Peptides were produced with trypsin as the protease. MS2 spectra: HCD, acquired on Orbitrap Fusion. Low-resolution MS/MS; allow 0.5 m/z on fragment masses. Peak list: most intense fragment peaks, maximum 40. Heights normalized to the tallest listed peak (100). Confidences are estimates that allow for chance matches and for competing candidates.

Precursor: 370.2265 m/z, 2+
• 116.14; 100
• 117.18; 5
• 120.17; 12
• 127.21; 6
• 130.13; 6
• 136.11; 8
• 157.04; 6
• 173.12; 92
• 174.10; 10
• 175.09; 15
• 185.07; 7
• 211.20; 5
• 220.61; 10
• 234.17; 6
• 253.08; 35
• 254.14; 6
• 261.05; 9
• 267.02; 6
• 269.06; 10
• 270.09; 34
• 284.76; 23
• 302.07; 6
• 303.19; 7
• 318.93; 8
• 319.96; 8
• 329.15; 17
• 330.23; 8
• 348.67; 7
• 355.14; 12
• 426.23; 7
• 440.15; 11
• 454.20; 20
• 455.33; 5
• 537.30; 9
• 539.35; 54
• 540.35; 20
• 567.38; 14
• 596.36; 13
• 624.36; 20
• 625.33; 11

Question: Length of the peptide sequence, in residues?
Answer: 7 residues long.

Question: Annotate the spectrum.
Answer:
116.14  y1
173.12  y2
270.09  b2
454.20  b4
567.38  b5
624.36  b6
253.08  b2-17
426.23  a4
596.36  a6
455.33  b4 M+1
625.33  b6 M+1

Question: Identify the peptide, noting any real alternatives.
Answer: LRPSIGP (0.98)